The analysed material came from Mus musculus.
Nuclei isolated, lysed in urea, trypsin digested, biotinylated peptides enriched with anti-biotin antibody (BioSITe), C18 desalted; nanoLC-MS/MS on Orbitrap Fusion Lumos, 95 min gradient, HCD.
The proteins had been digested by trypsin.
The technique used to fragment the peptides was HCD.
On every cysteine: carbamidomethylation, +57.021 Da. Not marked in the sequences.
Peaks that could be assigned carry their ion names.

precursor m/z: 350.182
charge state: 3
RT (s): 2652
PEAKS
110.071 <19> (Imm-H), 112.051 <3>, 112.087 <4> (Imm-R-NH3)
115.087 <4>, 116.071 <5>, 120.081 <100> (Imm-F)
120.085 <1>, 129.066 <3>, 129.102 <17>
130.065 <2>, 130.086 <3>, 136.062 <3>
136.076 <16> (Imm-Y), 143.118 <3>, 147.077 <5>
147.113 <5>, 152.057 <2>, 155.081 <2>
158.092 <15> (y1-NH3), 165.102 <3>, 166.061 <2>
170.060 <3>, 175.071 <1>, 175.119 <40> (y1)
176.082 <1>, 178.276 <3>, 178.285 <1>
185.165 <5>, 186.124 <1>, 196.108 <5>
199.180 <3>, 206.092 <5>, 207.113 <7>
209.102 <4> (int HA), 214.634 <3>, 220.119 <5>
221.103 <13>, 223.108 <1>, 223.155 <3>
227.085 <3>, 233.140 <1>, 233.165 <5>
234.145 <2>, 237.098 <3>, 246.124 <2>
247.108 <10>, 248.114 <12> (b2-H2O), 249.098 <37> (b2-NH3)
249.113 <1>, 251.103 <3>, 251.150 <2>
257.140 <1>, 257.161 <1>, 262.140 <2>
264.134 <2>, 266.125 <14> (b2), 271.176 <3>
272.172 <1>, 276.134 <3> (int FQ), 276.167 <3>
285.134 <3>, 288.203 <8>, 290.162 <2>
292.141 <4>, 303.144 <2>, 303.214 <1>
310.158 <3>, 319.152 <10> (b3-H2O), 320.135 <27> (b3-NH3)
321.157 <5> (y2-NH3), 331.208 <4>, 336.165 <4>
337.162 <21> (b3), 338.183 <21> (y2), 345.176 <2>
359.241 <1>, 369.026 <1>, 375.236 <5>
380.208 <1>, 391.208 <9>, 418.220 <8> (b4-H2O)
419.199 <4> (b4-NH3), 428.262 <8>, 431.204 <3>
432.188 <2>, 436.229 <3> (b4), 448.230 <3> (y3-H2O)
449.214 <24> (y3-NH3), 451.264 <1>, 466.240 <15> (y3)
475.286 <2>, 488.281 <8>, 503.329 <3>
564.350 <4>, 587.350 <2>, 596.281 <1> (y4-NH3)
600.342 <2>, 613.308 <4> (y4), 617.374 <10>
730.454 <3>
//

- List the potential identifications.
  1. QHAVFQYR: firm

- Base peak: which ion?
  The ion observed at m/z 120.081 is Imm-F. It represents the immonium ion of phenylalanine.